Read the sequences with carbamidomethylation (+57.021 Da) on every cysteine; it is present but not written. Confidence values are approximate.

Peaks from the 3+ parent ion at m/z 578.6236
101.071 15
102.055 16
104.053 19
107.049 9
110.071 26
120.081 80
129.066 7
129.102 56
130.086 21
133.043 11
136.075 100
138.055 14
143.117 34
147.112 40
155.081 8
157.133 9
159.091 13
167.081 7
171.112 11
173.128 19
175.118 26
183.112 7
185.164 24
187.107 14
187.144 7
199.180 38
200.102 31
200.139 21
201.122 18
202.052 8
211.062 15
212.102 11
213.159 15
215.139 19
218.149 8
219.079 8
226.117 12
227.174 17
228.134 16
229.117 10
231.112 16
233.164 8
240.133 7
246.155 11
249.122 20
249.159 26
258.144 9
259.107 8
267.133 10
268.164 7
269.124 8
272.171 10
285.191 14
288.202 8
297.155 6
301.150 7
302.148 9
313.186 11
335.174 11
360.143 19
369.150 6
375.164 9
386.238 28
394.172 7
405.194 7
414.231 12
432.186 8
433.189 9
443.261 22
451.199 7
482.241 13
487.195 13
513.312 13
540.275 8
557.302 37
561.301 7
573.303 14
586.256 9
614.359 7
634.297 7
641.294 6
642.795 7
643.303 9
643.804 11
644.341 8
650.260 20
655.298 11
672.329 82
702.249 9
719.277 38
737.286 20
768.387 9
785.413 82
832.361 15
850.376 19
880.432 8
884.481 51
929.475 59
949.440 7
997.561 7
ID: AM[+15.9949]GPNYSIVLDNGPAAK - high, 99%
PTMs: oxidation on M2 | Monoisotopic mass: 1732.8454 Da | Matched intensity: 47% | Bond coverage: 12 of 16 | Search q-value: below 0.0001 | Observed mass: 1732.849 Da | Stretches of unproven order: A1-M2, G3-N5, P14-A15
Fragment matches: 136.075: Y immonium | 672.329: y7+ | 785.413: y8+ | 129.102: y1-H2O+ | 884.481: y9+ | 147.112: y1+ | 719.277: b7-H2O+ | 557.302: y6+ | 386.238: y4+ | 443.261: y5+ | 200.139: y2-H2O+ | 130.086: y1-NH3+ | 650.260: b6+ | 737.286: b7+ | 850.376: b8+ | 104.053: M immonium | 201.122: y2-NH3+ | 832.361: b8-H2O+ | 487.195: b5+ | 226.117: internal-GPA | 655.298: y7-NH3+ | 212.102: b3-CH4SO+ | 586.256: b6-CH4SO+ | 375.164: internal-PNY | 768.387: y8-NH3+ | 155.081: b2-CH4SO+ | 432.186: internal-GPNY | 218.149: y2+ | 219.079: b2+ | 540.275: y6-NH3+ | 269.124: internal-GPN | 240.133: internal-PAA | 997.561: y10+ | 949.440: b9+ | 297.155: internal-GPAA

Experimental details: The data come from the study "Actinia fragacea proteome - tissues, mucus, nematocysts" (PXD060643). This sample is of Actinia fragacea origin. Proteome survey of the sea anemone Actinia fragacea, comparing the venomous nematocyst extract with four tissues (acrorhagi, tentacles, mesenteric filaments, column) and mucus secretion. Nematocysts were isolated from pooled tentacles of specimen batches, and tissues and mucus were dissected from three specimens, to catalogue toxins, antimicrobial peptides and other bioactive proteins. Enzyme used for proteolysis: trypsin. Mass spectrometer: Q Exactive HF.